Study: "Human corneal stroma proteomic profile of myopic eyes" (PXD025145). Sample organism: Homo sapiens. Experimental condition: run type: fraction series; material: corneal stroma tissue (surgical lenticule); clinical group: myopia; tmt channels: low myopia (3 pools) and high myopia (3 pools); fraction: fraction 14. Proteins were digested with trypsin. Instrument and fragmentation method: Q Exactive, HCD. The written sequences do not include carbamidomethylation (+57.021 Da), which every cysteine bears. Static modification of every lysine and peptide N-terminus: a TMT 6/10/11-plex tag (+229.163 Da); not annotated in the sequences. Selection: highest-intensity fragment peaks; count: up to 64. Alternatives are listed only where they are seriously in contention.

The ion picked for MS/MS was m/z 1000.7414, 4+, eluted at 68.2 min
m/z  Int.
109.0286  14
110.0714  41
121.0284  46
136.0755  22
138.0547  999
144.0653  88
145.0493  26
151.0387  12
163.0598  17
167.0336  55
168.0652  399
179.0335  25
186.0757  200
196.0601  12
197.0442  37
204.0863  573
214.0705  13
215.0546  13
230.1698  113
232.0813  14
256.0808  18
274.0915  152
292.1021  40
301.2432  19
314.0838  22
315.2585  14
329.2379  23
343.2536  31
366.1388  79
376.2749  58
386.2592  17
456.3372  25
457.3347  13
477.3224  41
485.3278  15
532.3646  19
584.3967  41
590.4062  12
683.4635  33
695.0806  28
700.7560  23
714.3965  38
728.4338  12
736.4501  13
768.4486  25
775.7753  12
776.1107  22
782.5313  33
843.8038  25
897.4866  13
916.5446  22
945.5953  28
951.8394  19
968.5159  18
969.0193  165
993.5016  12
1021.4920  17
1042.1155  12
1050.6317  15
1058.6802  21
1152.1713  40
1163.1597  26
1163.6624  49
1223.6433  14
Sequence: LLQVVYLHSNNITK carrying about 1899 Da of N-glycan of unsettled composition, taking the precursor as the M+1 isotope peak 0.90
Measured neutral mass: 3998.936 Da
Explained peaks: 138.0547 = ox HexNAc fragment | 204.0863 = ox HexNAc | 168.0652 = ox HexNAc-2H2O | 186.0757 = ox HexNAc-H2O | 230.1698 = cleaved tag | 144.0653 = ox HexNAc fragment | 366.1388 = ox HexHexNAc | 376.2749 = y1 | 110.0714 = immonium H | 477.3224 = y2 | 584.3967 = b3 | 1152.1713 = Y1^2+ | 683.4635 = b4 | 782.5313 = b5 | 343.2536 = b1 | 945.5953 = b6 | 768.4486 = Y1^3+ | 456.3372 = b2 | 700.7560 = Y0^3+ | 136.0755 = immonium Y | 1058.6802 = b7 | 1050.6317 = Y0^2+ | 315.2585 = a1 | 590.4062 = y3